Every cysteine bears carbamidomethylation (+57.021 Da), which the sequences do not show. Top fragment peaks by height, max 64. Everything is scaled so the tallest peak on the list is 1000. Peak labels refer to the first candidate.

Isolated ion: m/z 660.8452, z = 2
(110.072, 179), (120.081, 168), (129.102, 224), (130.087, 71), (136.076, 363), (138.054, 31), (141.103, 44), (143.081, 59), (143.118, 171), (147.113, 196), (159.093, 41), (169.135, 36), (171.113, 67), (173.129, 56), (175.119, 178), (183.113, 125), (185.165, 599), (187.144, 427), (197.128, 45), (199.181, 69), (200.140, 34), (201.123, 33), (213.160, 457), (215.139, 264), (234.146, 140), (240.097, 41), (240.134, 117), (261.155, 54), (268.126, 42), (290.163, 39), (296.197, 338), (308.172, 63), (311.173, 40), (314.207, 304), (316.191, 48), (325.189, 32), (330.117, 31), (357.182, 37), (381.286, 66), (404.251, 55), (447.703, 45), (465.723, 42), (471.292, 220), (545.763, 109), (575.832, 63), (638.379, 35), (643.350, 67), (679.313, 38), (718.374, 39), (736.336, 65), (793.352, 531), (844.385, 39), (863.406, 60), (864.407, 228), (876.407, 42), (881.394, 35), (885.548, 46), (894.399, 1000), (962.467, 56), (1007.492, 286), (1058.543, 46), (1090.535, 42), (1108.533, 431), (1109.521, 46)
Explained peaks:
* 129.102 = y1-H2O
* 130.087 = y1-NH3
* 143.118 = internal-AV-CO
* 147.113 = y1
* 171.113 = internal-AV
* 185.165 = a2
* 187.144 = internal-LT-CO
* 197.128 = internal-LT-H2O
* 213.160 = b2
* 215.139 = internal-LT
* 234.146 = y2
* 296.197 = b3-H2O
* 314.207 = b3
* 316.191 = y3-NH3
* 404.251 = y4
* 447.703 = y9²⁺
* 545.763 = y11-H2O²⁺
* 679.313 = y6
* 736.336 = y7
* 793.352 = y8
* 894.399 = y9
* 1007.492 = y10
* 1108.533 = y11
Assignment: VLTITGGCDAVSK
Est. probability: 99%
Alternatives: nothing close
Mods: only the fixed ones
Calculated mass: 1319.6755 Da
Precursor error: +0.3 ppm
Explained intensity: 66%
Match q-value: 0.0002
Source protein: K Homology domain-containing protein (SMACR_00067, A0A8S8ZHL5)
Protein positions: 96-108
Stretches of unproven order: V1-L2, C8-D9, A10-V11

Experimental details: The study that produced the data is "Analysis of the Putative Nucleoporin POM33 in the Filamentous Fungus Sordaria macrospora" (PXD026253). Organism of origin: Sordaria macrospora. Conditions of this sample: material: mycelium; medium: biomalt maize medium (BMM), liquid; time: 3 days growth; extract: anti-TagRFP-T pulldown, in-gel tryptic digest. For digestion, trypsin was used. Run on Q Exactive HF. The peak lists were processed by MaxQuant, which moves fragments of known charge to their 1+ m/z.